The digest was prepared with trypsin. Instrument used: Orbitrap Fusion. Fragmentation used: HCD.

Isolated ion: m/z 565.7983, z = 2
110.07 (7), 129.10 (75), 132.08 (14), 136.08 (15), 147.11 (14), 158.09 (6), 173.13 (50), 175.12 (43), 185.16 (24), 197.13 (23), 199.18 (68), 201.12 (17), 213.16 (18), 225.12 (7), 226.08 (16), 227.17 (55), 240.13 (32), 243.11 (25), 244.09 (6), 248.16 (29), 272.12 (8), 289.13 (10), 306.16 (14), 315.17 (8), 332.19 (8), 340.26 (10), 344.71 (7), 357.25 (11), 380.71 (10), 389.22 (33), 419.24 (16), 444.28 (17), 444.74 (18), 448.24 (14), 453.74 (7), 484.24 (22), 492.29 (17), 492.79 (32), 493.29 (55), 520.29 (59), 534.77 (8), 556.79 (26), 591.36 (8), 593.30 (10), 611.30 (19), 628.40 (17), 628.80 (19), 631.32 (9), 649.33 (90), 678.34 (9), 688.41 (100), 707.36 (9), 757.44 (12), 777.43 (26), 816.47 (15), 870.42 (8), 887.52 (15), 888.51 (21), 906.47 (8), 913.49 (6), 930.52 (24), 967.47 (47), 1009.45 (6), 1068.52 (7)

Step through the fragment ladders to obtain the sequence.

Precursor m/z 565.7983 at 2+ works out to 1129.582 Da neutral mass.

Beginning at water plus a proton (19.018), read the y ions from the C-terminus:
y1 175.12: +156.10 = R
y2 306.16: +131.04 = M
y3 419.24: +113.08 = L/I
y4 520.29: +101.05 = T
y5 649.33: +129.04 = E
y6 777.43: +128.10 = K
y7 906.47: +129.04 = E
The last y ion falls 224.12 short of MH+, which corresponds to a stretch that the mass alone does not identify

b series, N-terminal residue first, counted from a proton (1.007):
b ion 225.12: +224.11 = a stretch that the mass alone does not identify
b ion 611.30: +386.18 = a stretch that the mass alone does not identify

That gives <224.11>EKETLMR; these steps do not settle the rest. L = Leu or Ile.

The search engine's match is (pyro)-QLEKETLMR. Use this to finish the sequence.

- (pyro)-QL: calculated 224.116, observed 224.11
Whole peptide: calculated 1129.580 Da, measured 1129.582.

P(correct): 99%
Fragment annotation:
y1-NH3 158.09
y1 175.12
a2 197.13
b2 225.12
y2-NH3 289.13
y2 306.16
y6-NH3(2+) 380.71
y6(2+) 389.22
y3 419.24
y7-H2O(2+) 444.74
y7(2+) 453.74
y4 520.29
parent-H2O(2+) 556.79
b5-H2O 593.30
b5 611.30
y5-H2O 631.32
y5 649.33
y6 777.43
y7 906.47
Probably co-isolated: LLIVSTTPYSEKDTK (3+, m/z 565.65): y1 147.11, b2 227.17, y2 248.16, b3 340.26, y6 707.36, y7 870.42, y8 967.47, y9 1068.52